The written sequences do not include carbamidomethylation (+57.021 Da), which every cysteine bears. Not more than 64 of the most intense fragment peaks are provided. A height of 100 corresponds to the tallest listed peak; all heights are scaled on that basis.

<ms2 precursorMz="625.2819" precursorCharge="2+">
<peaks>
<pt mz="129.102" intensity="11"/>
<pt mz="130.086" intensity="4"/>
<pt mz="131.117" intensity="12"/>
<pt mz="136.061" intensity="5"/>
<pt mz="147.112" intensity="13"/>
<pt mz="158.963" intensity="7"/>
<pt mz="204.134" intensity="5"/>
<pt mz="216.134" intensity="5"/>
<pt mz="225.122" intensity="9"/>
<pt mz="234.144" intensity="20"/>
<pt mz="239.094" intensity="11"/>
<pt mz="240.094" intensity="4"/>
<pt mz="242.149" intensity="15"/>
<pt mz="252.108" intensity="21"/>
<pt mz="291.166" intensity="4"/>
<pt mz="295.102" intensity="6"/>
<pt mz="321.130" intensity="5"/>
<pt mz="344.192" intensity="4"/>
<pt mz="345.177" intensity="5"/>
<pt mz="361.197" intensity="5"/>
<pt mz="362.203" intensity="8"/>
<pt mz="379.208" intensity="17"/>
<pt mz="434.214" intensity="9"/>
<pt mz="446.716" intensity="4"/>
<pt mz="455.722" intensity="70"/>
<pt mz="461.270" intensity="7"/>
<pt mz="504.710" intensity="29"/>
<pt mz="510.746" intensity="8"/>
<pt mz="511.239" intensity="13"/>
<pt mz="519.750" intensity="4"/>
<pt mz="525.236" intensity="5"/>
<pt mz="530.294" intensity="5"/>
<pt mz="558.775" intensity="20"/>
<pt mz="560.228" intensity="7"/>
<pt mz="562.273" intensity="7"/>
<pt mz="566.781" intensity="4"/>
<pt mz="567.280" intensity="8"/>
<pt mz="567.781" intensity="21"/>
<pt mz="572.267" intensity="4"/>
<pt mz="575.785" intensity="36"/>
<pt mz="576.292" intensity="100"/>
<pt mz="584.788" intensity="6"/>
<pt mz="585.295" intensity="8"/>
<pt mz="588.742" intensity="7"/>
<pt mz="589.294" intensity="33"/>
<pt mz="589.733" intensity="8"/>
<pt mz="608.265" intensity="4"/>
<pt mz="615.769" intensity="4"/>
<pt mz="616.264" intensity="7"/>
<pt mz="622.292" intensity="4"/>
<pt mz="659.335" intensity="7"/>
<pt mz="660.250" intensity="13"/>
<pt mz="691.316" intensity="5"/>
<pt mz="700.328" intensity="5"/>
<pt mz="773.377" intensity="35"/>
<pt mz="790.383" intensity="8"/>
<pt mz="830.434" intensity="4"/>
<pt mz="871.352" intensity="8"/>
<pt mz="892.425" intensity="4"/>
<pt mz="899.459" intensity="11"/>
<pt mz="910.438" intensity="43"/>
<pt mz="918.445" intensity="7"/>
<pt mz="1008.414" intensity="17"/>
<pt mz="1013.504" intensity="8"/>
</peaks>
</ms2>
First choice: LQHNES[+79.9663]VQSK
Confidence: firm, 99%
Formula: C48H81N16O21P
Precursor error: -0.6 ppm
Precursor neutral mass: 1248.549 Da
Peak annotations: y1-H2O at 129.102, y1-NH3 at 130.086, y1 at 147.112, y2-H2O at 216.134, b2-NH3 at 225.122, y2 at 234.144, b2 at 242.149, int HN at 252.108, y3-H2O at 344.192, y3-NH3 at 345.177, b3-H2O at 361.197, y3 at 362.203, b3 at 379.208, y8-H3PO4++ at 455.722, y4 at 461.270, y8++ at 504.710, y9-H3PO4++ at 519.750, y5-H3PO4 at 530.294, y9-NH3++ at 560.228, precursor-H3PO4++ at 576.292, b5 at 622.292, y6-H3PO4 at 659.335, b6-H3PO4 at 691.316, y7-H3PO4 at 773.377, b7-H3PO4 at 790.383, y7 at 871.352, y8-H3PO4 at 910.438, b8-H3PO4 at 918.445, y8 at 1008.414

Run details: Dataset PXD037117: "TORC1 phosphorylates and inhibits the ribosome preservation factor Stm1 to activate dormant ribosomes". Species in the dataset: Saccharomyces cerevisiae and Homo sapiens. The mass spectrometer was Orbitrap Fusion Lumos.